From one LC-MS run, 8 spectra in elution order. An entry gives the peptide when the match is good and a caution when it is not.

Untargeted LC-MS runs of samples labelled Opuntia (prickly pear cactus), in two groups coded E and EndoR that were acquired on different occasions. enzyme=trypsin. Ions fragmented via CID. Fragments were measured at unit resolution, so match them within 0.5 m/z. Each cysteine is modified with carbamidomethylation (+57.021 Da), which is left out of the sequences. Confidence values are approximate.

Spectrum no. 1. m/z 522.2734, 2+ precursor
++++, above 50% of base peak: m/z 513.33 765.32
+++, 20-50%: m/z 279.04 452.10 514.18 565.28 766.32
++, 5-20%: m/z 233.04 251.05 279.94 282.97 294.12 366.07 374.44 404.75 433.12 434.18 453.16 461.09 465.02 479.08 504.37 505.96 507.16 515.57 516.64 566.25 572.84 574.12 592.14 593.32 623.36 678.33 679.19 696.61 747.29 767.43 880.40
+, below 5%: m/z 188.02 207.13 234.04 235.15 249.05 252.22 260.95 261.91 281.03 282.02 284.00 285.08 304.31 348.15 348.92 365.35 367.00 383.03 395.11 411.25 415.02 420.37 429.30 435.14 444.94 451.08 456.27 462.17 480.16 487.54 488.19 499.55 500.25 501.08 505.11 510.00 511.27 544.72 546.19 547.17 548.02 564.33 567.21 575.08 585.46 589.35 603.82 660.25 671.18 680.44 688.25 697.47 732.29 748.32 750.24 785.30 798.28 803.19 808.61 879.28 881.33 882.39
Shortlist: {"YDSILGTFK": "99%"}
What each peak is: a_2 (251.05) | b_2 (279.04) | y_2 (294.12) | b_3-H2O (348.15) | b_3 (366.07) | b_3 13C (367.00) | y_3 (395.11) | y_4 (452.10) | y_4 13C (453.16) | b_4-H2O (461.09) | b_4-H2O 13C (462.17) | b_4 (479.08) | b_4 13C (480.16) | prec-H2O(2+) (513.33) | y_5-H2O (547.17) | y_5-H2O 13C (548.02) | y_5 (565.28) | y_5 13C (566.25) | b_5-H2O (574.12) | b_5 (592.14) | y_6 (678.33) | y_6 13C (679.19) | y_7-H2O (747.29) | b_7 (750.24) | y_7 (765.32) | y_7 13C (766.32) | b_8-H2O (879.28) | y_8 (880.40) | y_8 13C (881.33)

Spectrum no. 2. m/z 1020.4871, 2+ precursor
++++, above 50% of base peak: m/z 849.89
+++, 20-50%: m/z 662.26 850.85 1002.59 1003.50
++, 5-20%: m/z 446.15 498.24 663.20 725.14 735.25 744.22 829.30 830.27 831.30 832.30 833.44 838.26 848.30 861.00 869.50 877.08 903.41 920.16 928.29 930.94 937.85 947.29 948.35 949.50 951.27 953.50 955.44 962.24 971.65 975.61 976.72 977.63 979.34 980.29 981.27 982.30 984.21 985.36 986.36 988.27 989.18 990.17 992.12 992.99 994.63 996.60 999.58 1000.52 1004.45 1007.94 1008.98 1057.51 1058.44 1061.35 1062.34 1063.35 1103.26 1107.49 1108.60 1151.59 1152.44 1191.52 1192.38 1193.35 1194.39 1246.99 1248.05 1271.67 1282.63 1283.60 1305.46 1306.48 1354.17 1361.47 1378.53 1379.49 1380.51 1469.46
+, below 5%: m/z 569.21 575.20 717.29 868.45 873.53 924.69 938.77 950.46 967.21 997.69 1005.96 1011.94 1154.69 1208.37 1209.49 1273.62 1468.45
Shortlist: {"SLEELYLMNDGISEEAAR": "99%"}
What each peak is: y_4 (446.15) | y_5 (575.20) | y_6 (662.26) | y_6 13C (663.20) | b_6-H2O (717.29) | b_6 (735.25) | b_7-H2O (830.27) | y_8 (832.30) | y_8 13C (833.44) | b_7 (848.30) | y_9 (947.29) | y_9 13C (948.35) | a_8 (951.27) | b_8 (979.34) | y_10 (1061.35) | y_10 13C (1062.34) | y_11 (1192.38) | y_11 13C (1193.35) | b_10 (1208.37) | y_12 (1305.46) | b_12-NH3 (1361.47) | b_12 (1378.53) | b_12 13C (1379.49)

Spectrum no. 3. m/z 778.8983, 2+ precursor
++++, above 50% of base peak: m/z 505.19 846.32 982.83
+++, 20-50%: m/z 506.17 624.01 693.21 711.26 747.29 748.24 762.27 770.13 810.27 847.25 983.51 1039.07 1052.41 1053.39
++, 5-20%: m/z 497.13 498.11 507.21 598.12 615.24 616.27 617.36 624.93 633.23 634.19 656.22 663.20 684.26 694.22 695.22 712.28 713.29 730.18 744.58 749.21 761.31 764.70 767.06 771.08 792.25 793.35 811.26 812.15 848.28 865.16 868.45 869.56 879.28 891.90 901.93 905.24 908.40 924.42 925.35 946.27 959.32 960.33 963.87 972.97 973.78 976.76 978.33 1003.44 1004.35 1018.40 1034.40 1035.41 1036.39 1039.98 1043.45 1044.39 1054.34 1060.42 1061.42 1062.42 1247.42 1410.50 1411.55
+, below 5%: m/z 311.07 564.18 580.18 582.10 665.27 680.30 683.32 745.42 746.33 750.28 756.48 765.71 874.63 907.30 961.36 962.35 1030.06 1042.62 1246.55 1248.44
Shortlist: {"YFWTLVNQPNFK": "65%", "YFWTIVNQPNFK": "35%"}
Leucine and isoleucine cannot be told apart here.
What each peak is (first sequence): b_2 (311.07) | b_3 (497.13) | y_4 (505.19) | y_4 13C (506.17) | b_4-H2O (580.18) | b_4 (598.12) | y_5-H2O (615.24) | y_5-NH3 (616.27) | y_5-NH3 13C (617.36) | y_10(2+) (624.01) | y_5 (633.23) | y_5 13C (634.19) | a_5 (683.32) | b_5-H2O (693.21) | b_5-H2O 13C (694.22) | b_5 (711.26) | b_5 13C (712.28) | y_6-NH3 (730.18) | y_6 (747.29) | prec-H2O(2+) (770.13) | b_6-H2O (792.25) | b_6 (810.27) | b_6 13C (811.26) | y_7 (846.32) | y_7 13C (847.25) | b_7-NH3 (907.30) | b_7 (924.42) | b_7 13C (925.35) | y_8 (959.32) | b_8-H2O (1034.40) | b_8-NH3 (1035.41) | b_8-NH3 13C (1036.39) | y_9-NH3 (1043.45) | y_9-NH3 13C (1044.39) | b_8 (1052.41) | b_8 13C (1053.39) | y_9 (1060.42) | b_11 (1410.50) | b_11 13C (1411.55)

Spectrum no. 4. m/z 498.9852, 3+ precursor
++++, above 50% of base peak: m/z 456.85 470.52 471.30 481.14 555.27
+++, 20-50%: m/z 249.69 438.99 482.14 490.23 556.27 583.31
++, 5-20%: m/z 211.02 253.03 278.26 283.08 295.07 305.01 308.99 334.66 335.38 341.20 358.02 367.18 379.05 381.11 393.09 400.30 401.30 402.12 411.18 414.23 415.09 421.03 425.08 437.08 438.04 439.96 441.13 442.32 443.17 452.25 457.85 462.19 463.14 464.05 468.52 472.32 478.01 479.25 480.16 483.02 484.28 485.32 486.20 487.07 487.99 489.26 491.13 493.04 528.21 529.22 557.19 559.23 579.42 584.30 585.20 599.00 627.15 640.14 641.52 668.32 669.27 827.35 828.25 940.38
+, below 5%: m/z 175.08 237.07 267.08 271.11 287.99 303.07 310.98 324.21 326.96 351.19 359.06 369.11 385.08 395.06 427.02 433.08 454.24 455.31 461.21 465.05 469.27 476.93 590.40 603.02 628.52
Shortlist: {"LKDLLPFLGPLLR": "99%"}
What each peak is: y_1 (175.08) | y_4(2+) (249.69) | y_5(2+) (278.26) | y_6(2+) (334.66) | b_7(2+) (414.23) | y_8(2+) (456.85) | b_8(2+) or b_4 (470.52) | b_9-H2O(2+) (490.23) | prec-H2O(3+) (493.04) | y_5 (555.27) | y_5 13C (556.27) | b_5 (583.31) | b_5 13C (584.30) | y_6 (668.32) | y_6 13C (669.27) | b_7 (827.35) | b_7 13C (828.25)

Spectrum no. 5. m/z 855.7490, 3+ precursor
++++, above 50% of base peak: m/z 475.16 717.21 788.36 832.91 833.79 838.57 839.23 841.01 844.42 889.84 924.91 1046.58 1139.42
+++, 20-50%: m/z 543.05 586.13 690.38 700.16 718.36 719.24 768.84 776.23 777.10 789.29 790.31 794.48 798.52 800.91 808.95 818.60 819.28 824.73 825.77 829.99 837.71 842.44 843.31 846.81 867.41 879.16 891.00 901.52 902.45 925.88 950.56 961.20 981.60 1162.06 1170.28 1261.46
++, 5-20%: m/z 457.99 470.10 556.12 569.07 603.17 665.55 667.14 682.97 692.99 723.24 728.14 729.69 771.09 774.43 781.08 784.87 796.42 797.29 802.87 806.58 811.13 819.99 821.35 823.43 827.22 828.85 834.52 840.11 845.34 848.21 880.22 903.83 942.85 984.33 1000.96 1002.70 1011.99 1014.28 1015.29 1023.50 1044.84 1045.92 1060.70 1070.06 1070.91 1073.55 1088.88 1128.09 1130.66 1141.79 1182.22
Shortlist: {"LIGWGTSADGEDYWLLANQWNR": "90%"}
What each peak is: y_3 (475.16) | y_4 (603.17) | y_5 (717.21) | y_5 13C (718.36) | b_14(2+) (776.23) | y_6 (788.36) | y_6 13C (789.29) | y_13(2+) or b_15(2+) (832.91) | y_7 or b_9 (901.52) | b_17(2+) (924.91) | b_19(2+) (1045.92) | b_20(2+) (1139.42) | y_19(2+) (1141.79) | y_20(2+) (1170.28)

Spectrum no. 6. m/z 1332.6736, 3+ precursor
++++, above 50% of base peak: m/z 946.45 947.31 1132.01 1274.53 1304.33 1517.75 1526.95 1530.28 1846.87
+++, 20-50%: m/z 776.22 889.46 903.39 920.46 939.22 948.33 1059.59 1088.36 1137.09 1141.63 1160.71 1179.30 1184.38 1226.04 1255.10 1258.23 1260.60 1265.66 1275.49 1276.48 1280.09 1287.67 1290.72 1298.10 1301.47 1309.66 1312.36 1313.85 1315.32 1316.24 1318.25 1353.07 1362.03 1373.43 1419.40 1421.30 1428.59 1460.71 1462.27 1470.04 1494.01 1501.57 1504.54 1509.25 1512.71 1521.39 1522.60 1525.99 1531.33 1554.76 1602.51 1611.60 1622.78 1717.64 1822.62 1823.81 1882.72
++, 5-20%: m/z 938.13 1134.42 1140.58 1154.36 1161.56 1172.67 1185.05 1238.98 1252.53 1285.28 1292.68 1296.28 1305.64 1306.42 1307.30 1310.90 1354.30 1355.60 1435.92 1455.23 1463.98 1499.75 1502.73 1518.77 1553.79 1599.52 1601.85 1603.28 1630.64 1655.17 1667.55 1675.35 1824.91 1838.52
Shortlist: {"LLAHLGFSVPEESIETVQDDVSQQVNTLGLEDNIASK": "90%"}
What each peak is: y_7 (776.22) | y_8 (889.46) | b_9-H2O (920.46) | y_9 (946.45) | y_9 13C (947.31) | y_10 (1059.59) | y_21(2+) (1137.09) | b_21(2+) (1140.58) | y_11 (1160.71) | y_11 13C (1161.56) | b_22(2+) (1184.38) | y_12 (1274.53) | y_12 13C (1275.49) | b_24(2+) (1312.36) | y_14 (1501.57) | y_14 13C (1502.73) | b_28(2+) (1525.99) | b_15 or y_30(2+) (1622.78) | b_31(2+) (1675.35) | b_34(2+) (1846.87)

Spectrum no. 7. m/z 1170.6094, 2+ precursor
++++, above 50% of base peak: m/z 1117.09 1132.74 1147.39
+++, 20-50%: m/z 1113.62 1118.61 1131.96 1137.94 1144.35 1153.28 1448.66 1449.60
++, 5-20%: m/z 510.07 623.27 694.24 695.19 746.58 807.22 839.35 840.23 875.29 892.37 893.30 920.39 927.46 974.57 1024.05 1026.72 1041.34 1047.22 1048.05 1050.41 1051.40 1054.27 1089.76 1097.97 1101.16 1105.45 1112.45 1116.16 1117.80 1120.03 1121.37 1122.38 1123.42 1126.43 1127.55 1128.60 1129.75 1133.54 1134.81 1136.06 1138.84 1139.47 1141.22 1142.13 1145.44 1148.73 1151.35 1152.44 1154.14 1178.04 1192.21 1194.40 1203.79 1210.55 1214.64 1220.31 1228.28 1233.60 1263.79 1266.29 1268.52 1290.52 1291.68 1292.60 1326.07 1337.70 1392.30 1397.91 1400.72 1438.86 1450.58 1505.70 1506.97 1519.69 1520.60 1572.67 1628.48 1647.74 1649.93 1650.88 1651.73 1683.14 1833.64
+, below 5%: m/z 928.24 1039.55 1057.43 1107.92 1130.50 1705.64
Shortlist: {"FVFLGAGEAGTGIAELIALEM(ox)SK": "90%"}
What each peak is: y_4 (510.07) | y_5 (623.27) | y_6 (694.24) | y_7 (807.22) | b_9 (892.37) | y_8 (920.39) | b_11 (1050.41) | b_11 13C (1051.40) | y_11 (1233.60) | y_12 (1290.52) | y_14 (1448.66) | y_14 13C (1449.60) | a_16 (1505.70) | y_15 (1519.69) | y_15 13C (1520.60) | y_17 (1705.64)

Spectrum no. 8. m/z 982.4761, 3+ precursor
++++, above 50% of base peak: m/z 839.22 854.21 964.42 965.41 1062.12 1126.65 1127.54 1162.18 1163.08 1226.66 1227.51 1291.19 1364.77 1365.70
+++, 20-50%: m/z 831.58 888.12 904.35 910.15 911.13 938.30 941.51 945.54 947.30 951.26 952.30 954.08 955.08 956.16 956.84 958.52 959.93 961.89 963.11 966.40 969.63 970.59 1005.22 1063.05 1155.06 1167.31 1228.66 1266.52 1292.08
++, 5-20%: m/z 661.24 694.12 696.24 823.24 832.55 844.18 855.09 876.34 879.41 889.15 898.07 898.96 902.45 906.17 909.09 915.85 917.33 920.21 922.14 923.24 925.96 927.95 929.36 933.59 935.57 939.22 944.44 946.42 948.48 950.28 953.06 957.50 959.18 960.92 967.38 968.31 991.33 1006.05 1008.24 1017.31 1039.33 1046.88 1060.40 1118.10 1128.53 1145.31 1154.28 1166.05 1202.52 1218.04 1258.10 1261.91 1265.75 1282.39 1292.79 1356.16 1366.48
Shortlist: {"GCFEEAENAYLNLLEDNPLDQIIHK": "99%"}
What each peak is: b_6 (694.12) | b_7 (823.24) | y_14(2+) (831.58) | y_15(2+) (888.12) | y_16(2+) (969.63) | y_17(2+) (1005.22) | b_9 (1008.24) | y_18(2+) (1062.12) | y_19(2+) (1126.65) | y_20(2+) (1162.18) | y_21(2+) (1226.66) | y_22(2+) (1291.19) | y_23(2+) (1364.77)